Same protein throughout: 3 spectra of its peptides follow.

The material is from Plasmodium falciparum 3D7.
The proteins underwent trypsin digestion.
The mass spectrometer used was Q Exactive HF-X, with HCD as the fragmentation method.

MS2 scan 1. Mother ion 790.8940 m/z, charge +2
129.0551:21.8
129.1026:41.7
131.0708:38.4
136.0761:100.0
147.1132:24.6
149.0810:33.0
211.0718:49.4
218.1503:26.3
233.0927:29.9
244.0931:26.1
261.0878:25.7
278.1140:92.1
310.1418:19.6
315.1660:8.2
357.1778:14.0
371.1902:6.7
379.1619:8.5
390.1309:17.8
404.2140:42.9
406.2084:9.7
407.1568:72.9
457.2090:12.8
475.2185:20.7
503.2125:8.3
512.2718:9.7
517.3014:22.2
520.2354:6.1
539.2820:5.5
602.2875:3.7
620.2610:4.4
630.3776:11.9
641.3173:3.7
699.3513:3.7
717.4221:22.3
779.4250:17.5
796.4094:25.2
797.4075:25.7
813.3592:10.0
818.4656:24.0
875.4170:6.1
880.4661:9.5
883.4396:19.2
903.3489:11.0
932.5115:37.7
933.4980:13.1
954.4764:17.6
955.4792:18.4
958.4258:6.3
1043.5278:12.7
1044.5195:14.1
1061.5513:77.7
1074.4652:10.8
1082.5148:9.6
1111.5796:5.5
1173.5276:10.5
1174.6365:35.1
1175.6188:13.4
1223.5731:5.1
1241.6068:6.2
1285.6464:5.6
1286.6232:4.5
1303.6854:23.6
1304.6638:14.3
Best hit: YNEIENTSLIGEAK
Conf.: 99%
Peak labels: y1+ +K = 147.11, y2+ +A = 218.15, y4+ +GE = 404.21, y5+ +I = 517.30, y6+ +L = 630.38, y7+ +S = 717.42, y8+ +T = 818.47, y9+ +N = 932.51, y10+ +E = 1061.55, y11+ +I = 1174.64, y12+ +E = 1303.69, b2+ +YN = 278.11, b3+ +E = 407.16, b4+ +I = 520.24, y1-H2O+ = 129.10, y10-H2O+ = 1043.53, y10-NH3+ = 1044.52, b2-NH3+ = 261.09, b3-NH3+ = 390.13, b4-NH3+ = 503.21, a3+ = 379.16, int. NE = 244.09, int. NEI = 357.18, imm Y = 136.08

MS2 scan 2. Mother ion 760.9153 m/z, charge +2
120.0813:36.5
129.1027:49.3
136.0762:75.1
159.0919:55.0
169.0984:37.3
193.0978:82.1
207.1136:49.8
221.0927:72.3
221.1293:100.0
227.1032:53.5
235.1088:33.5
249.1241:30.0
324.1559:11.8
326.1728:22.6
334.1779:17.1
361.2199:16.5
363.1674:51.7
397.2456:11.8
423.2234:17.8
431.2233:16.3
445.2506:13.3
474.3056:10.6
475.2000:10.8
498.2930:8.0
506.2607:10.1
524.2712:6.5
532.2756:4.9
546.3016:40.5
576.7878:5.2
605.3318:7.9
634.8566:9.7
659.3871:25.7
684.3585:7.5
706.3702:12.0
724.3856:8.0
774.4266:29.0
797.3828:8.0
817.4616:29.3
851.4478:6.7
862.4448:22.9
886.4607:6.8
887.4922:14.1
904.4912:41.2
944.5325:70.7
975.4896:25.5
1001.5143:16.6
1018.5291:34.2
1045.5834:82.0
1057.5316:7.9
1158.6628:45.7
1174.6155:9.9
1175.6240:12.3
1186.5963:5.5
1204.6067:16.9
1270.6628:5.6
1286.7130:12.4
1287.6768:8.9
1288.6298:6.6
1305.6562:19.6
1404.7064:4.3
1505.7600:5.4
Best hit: AYQLTGLNWIVSR
Conf.: 99%
Peak labels: y3+ +VSR = 361.22, y4+ +I = 474.31, y6+ +NW = 774.43, y8+ +GL = 944.53, y9+ +T = 1045.58, y10+ +L = 1158.66, y11+ +Q = 1286.71, b2+ +AY = 235.11, b3+ +Q = 363.17, y11-H2O++ = 634.86, a2+ = 207.11, int. YQLT = 506.26, imm Y = 136.08, imm W = 159.09

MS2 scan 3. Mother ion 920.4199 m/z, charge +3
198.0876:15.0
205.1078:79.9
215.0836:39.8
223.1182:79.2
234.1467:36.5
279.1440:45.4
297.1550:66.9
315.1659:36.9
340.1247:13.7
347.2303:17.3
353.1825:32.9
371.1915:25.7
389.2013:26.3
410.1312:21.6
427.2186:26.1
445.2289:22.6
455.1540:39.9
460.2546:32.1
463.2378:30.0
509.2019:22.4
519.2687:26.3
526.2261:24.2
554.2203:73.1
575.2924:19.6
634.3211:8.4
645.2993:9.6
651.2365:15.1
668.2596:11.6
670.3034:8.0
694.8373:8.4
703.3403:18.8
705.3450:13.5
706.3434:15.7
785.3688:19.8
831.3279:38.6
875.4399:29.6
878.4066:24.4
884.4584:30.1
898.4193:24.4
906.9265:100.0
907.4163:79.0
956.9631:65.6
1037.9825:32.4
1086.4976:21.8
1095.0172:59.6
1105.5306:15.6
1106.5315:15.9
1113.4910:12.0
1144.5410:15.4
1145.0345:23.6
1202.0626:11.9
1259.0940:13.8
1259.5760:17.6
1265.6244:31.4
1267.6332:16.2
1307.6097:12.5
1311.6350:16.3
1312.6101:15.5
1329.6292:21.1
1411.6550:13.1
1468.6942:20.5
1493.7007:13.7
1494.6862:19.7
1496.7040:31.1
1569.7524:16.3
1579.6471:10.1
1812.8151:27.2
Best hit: QNDNVNYVGGETGGSSNGFTREELSK
Conf.: 99%
Peak labels: y2+ +SK = 234.15, y3+ +L = 347.23, y11+ = 1267.63, y11++ = 634.32, y13+ +GS = 1411.66, y13++ = 706.34, y14+ +G = 1468.69, y15+ +T = 1569.75, y15++ = 785.37, y17++ +GE = 878.41, y18+ +G = 1812.82, y18++ = 906.93, y20++ +YV = 1037.98, y21++ +N = 1095.02, y22++ +V = 1144.54, y24++ +DN = 1259.09, b16+ = 1579.65, y18-NH3++ = 898.42, y21-NH3++ = 1086.50, y25-NH3++ = 1307.61, b3-H2O+ = 340.12, b4-NH3+ = 455.15, b5-NH3+ = 554.22, b6-NH3+ = 668.26, b7-NH3+ = 831.33, y22++ iso1 = 1145.03

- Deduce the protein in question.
  Chromodomain-helicase-DNA-binding protein 1 homolog, putative (PF3D7_1023900, Q8IJG6).